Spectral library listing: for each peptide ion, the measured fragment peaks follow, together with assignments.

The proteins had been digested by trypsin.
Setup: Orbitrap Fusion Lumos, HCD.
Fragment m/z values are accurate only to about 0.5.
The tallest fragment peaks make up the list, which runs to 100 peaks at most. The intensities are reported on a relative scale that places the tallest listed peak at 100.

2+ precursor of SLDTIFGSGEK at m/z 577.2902
<pre>
173.19=89 [a2]
174.12=6
175.12=2
185.22=4
187.16=3
189.12=2
199.21=2
200.48=3
201.19=28 [b2]
202.18=3
213.26=2
215.22=2
217.17=7
229.21=3
244.18=2
246.20=2
249.23=3
258.20=2
261.21=2
272.28=1
276.22=2
284.23=3
288.23=3 [a3]
298.21=2
312.27=6
313.19=2
314.21=2
316.22=15 [b3]
317.30=3
330.20=4
331.21=3
332.25=2
333.25=7 [y3]
334.23=2
355.14=3
358.25=2
375.22=2
381.26=2
384.25=2
399.23=14 [b4-H2O]
400.29=3 [b4-H2O isotope]
401.26=2
402.26=2
403.31=2
417.29=11 [b4]
418.29=3 [b4 isotope]
419.37=2
420.33=7 [y4]
421.38=2 [y4 isotope]
442.35=1
446.28=2
450.28=2
459.29=3 [y5-H2O]
460.21=2
464.29=2
468.45=5
477.31=28 [y5]
478.26=9 [y5 isotope]
484.37=3
485.34=2
488.33=2
490.33=3
494.36=2
496.31=2
502.37=2 [a5]
506.34=2
512.34=4 [b5-H2O]
513.37=3
531.28=1
549.39=2
559.36=5
560.32=2
568.54=3
593.69=2
603.41=3
606.38=3 [y6-H2O]
624.40=71 [y6]
625.36=20 [y6 isotope]
660.36=1
667.40=3
724.88=5
737.45=26 [y7]
738.47=11 [y7 isotope]
781.53=2
810.06=7
817.56=2
820.52=3 [y8-H2O]
838.52=34 [y8]
839.51=14 [y8 isotope]
875.56=3
876.57=4
917.55=2
935.49=18 [y9-H2O]
936.50=8
941.45=2
952.92=2
953.53=100 [y9]
954.47=52 [y9 isotope]
955.47=3
1039.59=2
</pre>
Chance of being right: 0.99

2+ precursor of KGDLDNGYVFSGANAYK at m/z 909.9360
<pre>
187.10=30
201.10=35
244.08=37
254.13=29
272.13=32
299.17=23
310.16=47 [y2]
314.17=23
353.24=32
355.16=27
357.25=25
371.25=30
373.19=26
381.14=28 [y3]
382.28=28
386.23=33 [a4]
401.22=28
402.27=29
424.25=26
427.29=26
430.18=31
440.28=23
441.26=29
444.16=48
445.23=29
456.23=23
457.32=24
495.31=38 [y4]
496.24=25
500.32=27
511.34=22 [b5-H2O]
520.33=30
529.30=31 [b5]
531.18=26
546.12=26
548.16=26
588.38=27
612.29=27
615.48=23
618.53=29
621.20=26
623.41=36 [y6]
626.17=28
627.40=32
631.24=23
642.46=26
644.38=39
657.30=25
665.36=27
682.42=23 [b7-H2O]
686.48=32
699.95=24
710.39=33 [y7]
711.38=26
717.41=23
744.42=27
755.47=29
757.41=49
775.44=68
776.42=80
777.52=71
789.15=27
829.43=33
830.39=23
834.50=24
835.47=24 [a8]
846.51=38
857.40=48 [y8]
863.53=43 [b8]
869.65=24
882.73=23
890.37=26
891.56=85
892.54=68
893.47=34
900.74=65 [prec-H2O 2+]
901.72=59
918.47=22
934.26=23
956.63=33 [y9]
957.52=23 [y9 isotope]
961.62=26
962.47=76 [b9]
963.35=28 [b9 isotope]
1024.42=31
1057.51=23
1071.36=25
1074.57=46
1075.55=44
1109.69=32 [b10]
1255.35=100
1260.77=24
1261.66=50
1286.73=27
1287.68=41
1288.70=27
1290.66=30 [y12]
1324.58=33 [b13]
1368.55=22
1369.62=35
</pre>
Chance of being right: 0.99